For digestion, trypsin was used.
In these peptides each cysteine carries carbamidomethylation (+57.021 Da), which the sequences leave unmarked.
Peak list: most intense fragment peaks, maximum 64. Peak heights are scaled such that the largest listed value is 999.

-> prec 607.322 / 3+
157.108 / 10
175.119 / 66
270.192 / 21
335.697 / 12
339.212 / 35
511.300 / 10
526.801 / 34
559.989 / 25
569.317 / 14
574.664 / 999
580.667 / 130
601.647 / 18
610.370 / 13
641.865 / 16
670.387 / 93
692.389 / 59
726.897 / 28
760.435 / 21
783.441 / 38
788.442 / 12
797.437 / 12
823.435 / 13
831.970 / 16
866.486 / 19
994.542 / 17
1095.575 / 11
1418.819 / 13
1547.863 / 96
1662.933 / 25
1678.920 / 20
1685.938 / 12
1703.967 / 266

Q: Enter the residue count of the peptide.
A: The peptide is 17 residues long.

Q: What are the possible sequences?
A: RLS[+79.9663]TAVTGAGRPVGLER (98%)

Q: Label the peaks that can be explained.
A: 175.12 y(1) +R, 670.39 y(6), 335.70 y(6)²⁺, 641.87 y(13)²⁺, 692.39 y(14)²⁺ +T, 270.19 b(2) +RL, 157.11 y(1)-H2O, 866.49 y(8)-NH3, 994.54 y(10)-NH3, 726.90 y(15)-H3PO4²⁺, 783.44 y(16)-H3PO4²⁺, 339.21 b(3)-H3PO4, 511.30 b(5)-H3PO4, 610.37 b(6)-H3PO4, 526.80 b(11)-H3PO4²⁺, 1418.82 b(15)-H3PO4, 1547.86 b(16)-H3PO4, 574.66 prec-H3PO4³⁺, 601.65 prec-NH3³⁺